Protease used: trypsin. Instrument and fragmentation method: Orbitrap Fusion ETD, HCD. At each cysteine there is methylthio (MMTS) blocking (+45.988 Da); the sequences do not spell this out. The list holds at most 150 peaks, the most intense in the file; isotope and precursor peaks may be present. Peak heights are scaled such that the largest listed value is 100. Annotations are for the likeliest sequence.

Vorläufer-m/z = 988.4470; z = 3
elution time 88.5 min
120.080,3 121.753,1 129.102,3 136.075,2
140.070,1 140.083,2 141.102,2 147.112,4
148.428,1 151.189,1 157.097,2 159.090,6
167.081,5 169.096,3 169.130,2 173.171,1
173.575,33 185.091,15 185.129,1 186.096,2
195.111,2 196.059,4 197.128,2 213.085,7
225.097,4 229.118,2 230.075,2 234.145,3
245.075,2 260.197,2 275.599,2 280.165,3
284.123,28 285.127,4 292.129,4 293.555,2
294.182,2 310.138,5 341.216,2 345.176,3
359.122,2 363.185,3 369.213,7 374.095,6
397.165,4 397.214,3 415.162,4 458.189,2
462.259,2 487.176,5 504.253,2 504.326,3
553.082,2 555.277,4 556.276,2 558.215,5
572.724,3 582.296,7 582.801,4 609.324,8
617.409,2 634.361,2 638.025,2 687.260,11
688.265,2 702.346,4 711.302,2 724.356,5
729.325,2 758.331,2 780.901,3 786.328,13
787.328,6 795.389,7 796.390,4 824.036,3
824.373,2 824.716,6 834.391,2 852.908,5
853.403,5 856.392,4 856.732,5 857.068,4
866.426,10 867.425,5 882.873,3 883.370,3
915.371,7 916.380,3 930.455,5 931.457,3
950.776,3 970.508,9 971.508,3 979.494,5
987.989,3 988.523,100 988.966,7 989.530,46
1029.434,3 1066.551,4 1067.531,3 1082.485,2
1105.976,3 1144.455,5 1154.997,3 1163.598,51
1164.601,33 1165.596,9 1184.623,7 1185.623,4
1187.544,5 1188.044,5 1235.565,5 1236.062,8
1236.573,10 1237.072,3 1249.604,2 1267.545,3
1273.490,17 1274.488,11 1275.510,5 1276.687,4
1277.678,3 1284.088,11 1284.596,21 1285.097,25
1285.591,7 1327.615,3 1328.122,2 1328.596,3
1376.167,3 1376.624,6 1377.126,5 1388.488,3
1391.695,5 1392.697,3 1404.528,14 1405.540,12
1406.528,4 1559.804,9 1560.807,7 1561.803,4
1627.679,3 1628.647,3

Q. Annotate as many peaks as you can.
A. 147.112 y1 +K, 234.145 y2 +S, 363.185 y3 +E, 462.259 y4 +V, 609.324 y5 +F, 724.356 y6 +D, 795.389 y7 +A, 866.426 y8 +A, 979.494 y9 +L, 1066.551 y10 +S, 1163.598 y11 +P, 582.296 y11 2+, 1276.687 y12 +L, 1391.695 y13 +D, 1559.804 y15 +PA, 225.097 b2 +SH, 374.095 b3 +C, 487.176 b4 +I, 558.215 b5 +A, 687.260 b6 +E, 786.328 b7 +V, 915.371 b8 +E, 458.189 b8 2+, 1029.434 b9 +N, 1144.455 b10 +D, 572.724 b10 2+, 1273.490 b11 +E, 1404.528 b12 +M, 129.102 y1-H2O, 345.176 y3-H2O, 758.331 a7, 284.123 PAD internal, 359.122 END internal, 369.213 PSLA internal, 415.162 MPAD internal, 555.277 PSLAAD internal, 120.080 F immonium, 285.127 PAD internal isotope, 556.276 PSLAAD internal isotope, 582.801 y11 2+ isotope, 688.265 b6 isotope, 787.328 b7 isotope, 796.390 y7 isotope, 867.425 y8 isotope, 916.380 b8 isotope, 1164.601 y11 isotope, 1165.596 y11 2nd isotope, 1274.488 b11 isotope, 1392.697 y13 isotope, 1405.540 b12 isotope, 1560.807 y15 isotope, 1561.803 y15 2nd isotope

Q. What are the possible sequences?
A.
#1 SHCIAEVENDEMPADLPSLAADFVESK | 90%

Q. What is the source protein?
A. Albumin (ALB, P02768, Homo sapiens), residues 311 to 337.

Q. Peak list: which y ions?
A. y1, y2, y3, y4, y5, y6, y7, y8, y9, y10, y11, y12, y13 and y15.

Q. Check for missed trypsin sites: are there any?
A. No missed cleavages.